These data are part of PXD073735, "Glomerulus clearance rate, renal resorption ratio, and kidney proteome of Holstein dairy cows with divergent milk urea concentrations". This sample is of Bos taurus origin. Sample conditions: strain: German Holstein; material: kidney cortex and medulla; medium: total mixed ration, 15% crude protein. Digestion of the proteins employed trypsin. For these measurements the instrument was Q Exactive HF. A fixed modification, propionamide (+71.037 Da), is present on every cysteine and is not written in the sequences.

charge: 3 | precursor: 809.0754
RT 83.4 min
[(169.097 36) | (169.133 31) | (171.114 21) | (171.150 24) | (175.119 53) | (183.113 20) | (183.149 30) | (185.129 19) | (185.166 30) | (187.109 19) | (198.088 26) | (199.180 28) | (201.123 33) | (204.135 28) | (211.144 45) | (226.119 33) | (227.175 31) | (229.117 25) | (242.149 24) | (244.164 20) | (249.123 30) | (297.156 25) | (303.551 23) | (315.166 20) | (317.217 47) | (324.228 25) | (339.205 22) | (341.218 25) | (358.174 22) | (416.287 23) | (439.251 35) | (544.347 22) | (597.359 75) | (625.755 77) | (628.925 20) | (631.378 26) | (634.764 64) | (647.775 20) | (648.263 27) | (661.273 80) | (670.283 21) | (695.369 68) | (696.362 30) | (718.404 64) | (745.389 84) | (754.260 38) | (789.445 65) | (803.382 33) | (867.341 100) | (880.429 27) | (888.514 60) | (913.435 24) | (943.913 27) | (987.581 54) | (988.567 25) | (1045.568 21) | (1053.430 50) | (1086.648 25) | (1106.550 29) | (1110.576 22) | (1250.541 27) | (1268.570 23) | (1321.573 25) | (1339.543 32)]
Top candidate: [Formyl]-DSDHGDVLWNTAVVVASSGAVLGK [0.25]; or DS[Formyl]DHGDVLWNTAVVVASSGAVLGK [0.10]
Same sequence; the site is what is uncertain.
Neutral mass: 2424.204 Da
Assigned peaks (best match):
* 171.114 = internal AV
* 187.109 = y2-NH3
* 204.135 = y2
* 244.164 = y5++
* 315.166 = internal SGAV
* 317.217 = y3
* 341.218 = internal GAVL
* 416.287 = y4
* 544.347 = y6
* 625.755 = b11-H2O++
* 631.378 = y7
* 634.764 = b11++
* 661.273 = b12-H2O++
* 670.283 = b12++
* 718.404 = y8
* 754.260 = b7
* 789.445 = y9
* 803.382 = p-NH3+++
* 867.341 = b8
* 888.514 = y10
* 987.581 = y11
* 1053.430 = b9
* 1086.648 = y12
* 1339.543 = b12